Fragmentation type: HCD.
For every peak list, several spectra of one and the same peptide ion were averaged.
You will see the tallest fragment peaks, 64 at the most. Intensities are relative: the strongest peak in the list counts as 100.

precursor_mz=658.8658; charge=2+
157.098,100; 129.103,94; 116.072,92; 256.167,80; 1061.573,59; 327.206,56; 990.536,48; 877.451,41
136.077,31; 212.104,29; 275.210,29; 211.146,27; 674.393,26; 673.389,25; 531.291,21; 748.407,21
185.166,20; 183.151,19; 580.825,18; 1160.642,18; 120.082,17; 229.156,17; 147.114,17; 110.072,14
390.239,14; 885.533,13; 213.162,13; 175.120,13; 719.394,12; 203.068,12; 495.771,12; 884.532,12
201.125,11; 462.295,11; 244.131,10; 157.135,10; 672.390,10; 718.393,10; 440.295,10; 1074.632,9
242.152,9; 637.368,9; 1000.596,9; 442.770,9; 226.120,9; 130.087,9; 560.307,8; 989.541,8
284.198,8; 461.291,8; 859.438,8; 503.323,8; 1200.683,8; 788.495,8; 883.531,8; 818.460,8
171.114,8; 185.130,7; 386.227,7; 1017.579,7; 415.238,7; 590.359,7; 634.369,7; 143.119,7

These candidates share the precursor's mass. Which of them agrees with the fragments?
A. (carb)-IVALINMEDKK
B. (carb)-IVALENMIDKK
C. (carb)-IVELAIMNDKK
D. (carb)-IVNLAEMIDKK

(carb)-IVALENMIDKK, choice B. The b and y ion matches total 14 for A, 17 for B, 10 for C and 11 for D.

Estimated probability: 0.99
Peak assignments: 147.114 is y1, 275.210 is y2, 390.239 is y3, 503.323 is y4, 634.369 is y5, 748.407 is y6, 877.451 is y7, 990.536 is y8, 495.771 is y8^2, 1061.573 is y9, 531.291 is y9^2, 1160.642 is y10, 580.825 is y10^2, 157.098 is b1, 256.167 is b2, 327.206 is b3, 440.295 is b4, 130.087 is y1-NH3, 859.438 is y7-H2O, 129.103 is a1, 143.119 is int(VA-CO), 157.135 is int(AL-CO), 171.114 is int(VA), 185.130 is int(AL), 244.131 is int(DK), 284.198 is int(VAL)